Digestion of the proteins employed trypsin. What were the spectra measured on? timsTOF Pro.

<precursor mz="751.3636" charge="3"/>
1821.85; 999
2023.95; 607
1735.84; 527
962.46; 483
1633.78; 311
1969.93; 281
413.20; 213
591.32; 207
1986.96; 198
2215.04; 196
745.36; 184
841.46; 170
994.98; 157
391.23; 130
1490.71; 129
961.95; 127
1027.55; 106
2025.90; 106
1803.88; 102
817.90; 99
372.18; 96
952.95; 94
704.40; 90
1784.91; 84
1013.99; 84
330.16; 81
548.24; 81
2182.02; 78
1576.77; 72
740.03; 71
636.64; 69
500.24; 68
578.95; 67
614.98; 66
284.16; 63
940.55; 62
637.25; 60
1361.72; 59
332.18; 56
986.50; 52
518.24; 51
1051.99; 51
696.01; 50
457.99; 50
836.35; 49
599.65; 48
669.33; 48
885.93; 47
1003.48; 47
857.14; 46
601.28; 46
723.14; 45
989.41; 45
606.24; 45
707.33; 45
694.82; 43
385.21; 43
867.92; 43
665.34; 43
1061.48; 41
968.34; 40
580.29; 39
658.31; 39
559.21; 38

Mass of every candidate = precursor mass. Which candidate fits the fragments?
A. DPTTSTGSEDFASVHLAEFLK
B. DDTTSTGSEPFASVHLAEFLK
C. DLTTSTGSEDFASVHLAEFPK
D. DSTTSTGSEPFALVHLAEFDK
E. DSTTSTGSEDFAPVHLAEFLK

Option: C; peptide: DLTTSTGSEDFASVHLAEFPK.

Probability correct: 99%
Ion assignments: y3 (391.23); b4-18 (413.20); b5-18 (500.24); b5 (518.24); y5 (591.32); b6-18 (601.28); b7-18 (658.31); y6 (704.40); y13^2 (745.36); y7 (841.46); y16^2 (867.92); y18-18^2 (952.95); y18^2 (961.95); b10-18 (989.41); y19-18^2 (1003.48); y9 (1027.55); y14 (1576.77); y15 (1633.78); y17-18 (1803.88); y17 (1821.85); y19 (2023.95)